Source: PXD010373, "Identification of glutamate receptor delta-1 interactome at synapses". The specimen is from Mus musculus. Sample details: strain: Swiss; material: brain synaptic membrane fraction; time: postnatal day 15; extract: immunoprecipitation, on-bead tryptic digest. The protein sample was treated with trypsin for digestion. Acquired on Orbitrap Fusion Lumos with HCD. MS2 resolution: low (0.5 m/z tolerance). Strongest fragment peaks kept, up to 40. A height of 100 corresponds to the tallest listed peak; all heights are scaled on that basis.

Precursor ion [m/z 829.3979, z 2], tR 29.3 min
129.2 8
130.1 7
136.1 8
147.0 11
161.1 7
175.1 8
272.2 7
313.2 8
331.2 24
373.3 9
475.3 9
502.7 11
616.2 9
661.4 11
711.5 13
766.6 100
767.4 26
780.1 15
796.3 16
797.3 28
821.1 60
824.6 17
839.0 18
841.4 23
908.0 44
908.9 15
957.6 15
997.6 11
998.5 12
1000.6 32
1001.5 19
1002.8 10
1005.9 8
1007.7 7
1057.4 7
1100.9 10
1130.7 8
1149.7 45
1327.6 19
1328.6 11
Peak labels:
m/z 147.0: y1 +K
m/z 331.2: y3 +PS
m/z 475.3: y5 +GS
m/z 661.4: y7 +SV
m/z 997.6: b9
m/z 1327.6: b13
m/z 313.2: y3-18
m/z 136.1: Y immonium
m/z 1328.6: b13 iso1
Rank 1: RAETFGGYDSVGSPSK - fairly high, 90%
Modified residues: none
Calculated mass: 1656.7744 Da
Error: +4.1 ppm
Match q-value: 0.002
Protein: Rho guanine nucleotide exchange factor 18 (Arhgef18, Q6P9R4)
Observed mass: 1656.781 Da